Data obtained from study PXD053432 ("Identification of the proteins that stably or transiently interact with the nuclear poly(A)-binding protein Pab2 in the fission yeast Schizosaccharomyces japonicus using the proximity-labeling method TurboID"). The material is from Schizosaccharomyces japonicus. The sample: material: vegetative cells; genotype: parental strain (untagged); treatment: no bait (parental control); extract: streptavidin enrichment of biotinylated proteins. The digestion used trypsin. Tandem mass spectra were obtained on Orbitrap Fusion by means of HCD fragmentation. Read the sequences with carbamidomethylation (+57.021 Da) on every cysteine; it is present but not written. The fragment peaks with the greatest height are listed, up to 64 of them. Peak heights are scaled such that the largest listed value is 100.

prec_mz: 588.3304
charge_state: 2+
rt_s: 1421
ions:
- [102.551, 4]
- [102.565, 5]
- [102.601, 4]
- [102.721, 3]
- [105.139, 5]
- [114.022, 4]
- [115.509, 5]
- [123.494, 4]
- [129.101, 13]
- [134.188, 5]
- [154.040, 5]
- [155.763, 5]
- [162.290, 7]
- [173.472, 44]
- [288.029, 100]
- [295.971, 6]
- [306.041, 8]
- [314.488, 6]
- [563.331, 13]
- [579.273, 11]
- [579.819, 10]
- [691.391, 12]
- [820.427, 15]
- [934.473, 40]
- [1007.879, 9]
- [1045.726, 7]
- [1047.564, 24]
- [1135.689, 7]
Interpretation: KLNEQFVAAR (0.99)
Molecular formula: C52H86N16O15
Precursor mass error: +0.3 ppm
Intensity explained: 30%
Species: Schizosaccharomyces japonicus
Precursor neutral mass: 1174.646 Da
Residues whose order the peaks leave open: F6-R10
Fragment assignments:
563.331 → y(5)
691.391 → y(6) +Q
820.427 → y(7) +E
934.473 → y(8) +N
1047.564 → y(9) +L
579.819 → precursor-NH3 2+